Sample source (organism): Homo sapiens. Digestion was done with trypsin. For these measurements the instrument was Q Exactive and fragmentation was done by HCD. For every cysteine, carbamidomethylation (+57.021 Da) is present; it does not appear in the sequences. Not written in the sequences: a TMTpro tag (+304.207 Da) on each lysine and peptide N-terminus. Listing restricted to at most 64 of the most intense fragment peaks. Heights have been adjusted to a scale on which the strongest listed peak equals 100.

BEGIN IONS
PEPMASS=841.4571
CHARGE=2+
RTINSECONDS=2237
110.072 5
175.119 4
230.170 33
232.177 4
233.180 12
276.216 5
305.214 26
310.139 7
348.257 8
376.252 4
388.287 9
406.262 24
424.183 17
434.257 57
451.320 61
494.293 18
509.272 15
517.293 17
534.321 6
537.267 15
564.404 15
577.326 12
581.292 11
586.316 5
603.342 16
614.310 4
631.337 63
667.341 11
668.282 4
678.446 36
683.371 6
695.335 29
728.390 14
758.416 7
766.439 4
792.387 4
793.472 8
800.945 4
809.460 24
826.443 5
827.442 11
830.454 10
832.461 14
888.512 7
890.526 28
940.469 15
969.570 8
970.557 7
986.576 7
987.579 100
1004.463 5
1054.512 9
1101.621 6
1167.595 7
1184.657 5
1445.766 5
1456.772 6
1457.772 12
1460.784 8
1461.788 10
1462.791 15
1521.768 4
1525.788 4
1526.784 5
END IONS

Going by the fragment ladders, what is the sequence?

Neutral precursor mass: 1680.900 Da, from m/z 841.4571 at charge 2+.

Stepping through the y ions from the C-terminus, beginning from water plus a proton (19.018):
y1 451.320: +432.302 = K(+304.21)
y2 564.404: +113.084 = L/I
y3 678.446: +114.042 = N
y4 793.472: +115.026 = D
y5 890.526: +97.054 = P
y6 987.579: +97.053 = P
y7 1101.621: +114.042 = N
From the last y ion to the intact peptide (MH+): 580.29 = possibly E + M(+15.99), after taking off the terminal +304.21

b-ion ladder, read starting at the N-terminus, from a single proton (1.007):
b1 434.257: +433.250 = E with the terminal +304.21
b2 581.292: +147.035 = M(+15.99)
b3 695.335: +114.043 = N
b4 792.387: +97.052 = P
b6 1004.463: +212.076 = possibly D + P
(MH+ - H2O) less the final b ion: 659.43 = a stretch that the mass alone does not identify

Result: EM[Oxidation]NPPDNIK, 1680.900 Da (calculated). Note that the steps do not separate L from I.

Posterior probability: 0.99
Fragment assignments: tag ion = 305.214; internal PPD = 310.139; a1 = 406.262; internal NPPD = 424.183; b1 = 434.257; y1 = 451.320; y6++ = 494.293; b2-CH4SO = 517.293; internal PPDNI = 537.267; y2 = 564.404; b2 = 581.292; b3-CH4SO = 631.337; a3 = 667.341; y3 = 678.446; b3 = 695.335; b4-CH4SO = 728.390; b4 = 792.387; y4 = 793.472; precursor-CH4SO++ = 809.460; y5 = 890.526; b6-CH4SO = 940.469; y6-H2O = 969.570; y6-NH3 = 970.557; y6 = 987.579; b6 = 1004.463; b7-CH4SO = 1054.512; y7 = 1101.621; b8-CH4SO = 1167.595; y8-CH4SO = 1184.657